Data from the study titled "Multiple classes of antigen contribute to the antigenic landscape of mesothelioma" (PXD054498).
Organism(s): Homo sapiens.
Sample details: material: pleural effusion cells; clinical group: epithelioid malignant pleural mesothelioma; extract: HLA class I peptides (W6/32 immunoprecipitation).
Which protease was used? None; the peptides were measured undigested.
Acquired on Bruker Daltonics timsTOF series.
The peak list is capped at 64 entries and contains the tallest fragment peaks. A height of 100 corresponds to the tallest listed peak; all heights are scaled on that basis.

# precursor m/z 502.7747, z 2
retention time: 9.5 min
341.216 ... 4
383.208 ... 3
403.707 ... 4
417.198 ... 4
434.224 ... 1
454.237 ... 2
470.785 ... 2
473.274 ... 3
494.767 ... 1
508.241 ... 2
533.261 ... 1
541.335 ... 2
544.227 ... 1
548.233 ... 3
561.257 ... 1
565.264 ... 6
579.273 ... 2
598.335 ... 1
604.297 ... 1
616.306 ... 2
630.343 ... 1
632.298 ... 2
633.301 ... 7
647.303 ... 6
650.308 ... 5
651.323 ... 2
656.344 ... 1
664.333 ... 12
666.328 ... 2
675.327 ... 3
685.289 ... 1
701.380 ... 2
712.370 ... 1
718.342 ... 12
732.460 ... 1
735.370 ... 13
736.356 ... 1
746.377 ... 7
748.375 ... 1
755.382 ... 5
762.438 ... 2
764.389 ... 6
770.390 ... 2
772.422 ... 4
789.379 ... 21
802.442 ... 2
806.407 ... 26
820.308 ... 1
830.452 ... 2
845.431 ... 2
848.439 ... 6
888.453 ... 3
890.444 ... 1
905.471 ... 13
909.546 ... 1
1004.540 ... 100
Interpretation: VVAAVMCRR (99%)
Modifications: none
Monoisotopic mass: 1003.5419 Da
Backbone bonds with an ion: 6 of 8
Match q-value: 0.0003
Protein: HLA class I histocompatibility antigen, B alpha chain (HLA-B, P01889)
Residues: 326-334
Order not fixed by the main ion series: C7-R9
Peaks accounted for:
1004.540: precursor
806.407: y7
789.379: y7-NH3
905.471: y8
735.370: y6
718.342: y6-NH3
664.333: y5
565.264: y4
647.303: y5-NH3
403.707: y7²⁺
341.216: b4
417.198: y3-NH3
888.453: y8-NH3
434.224: y3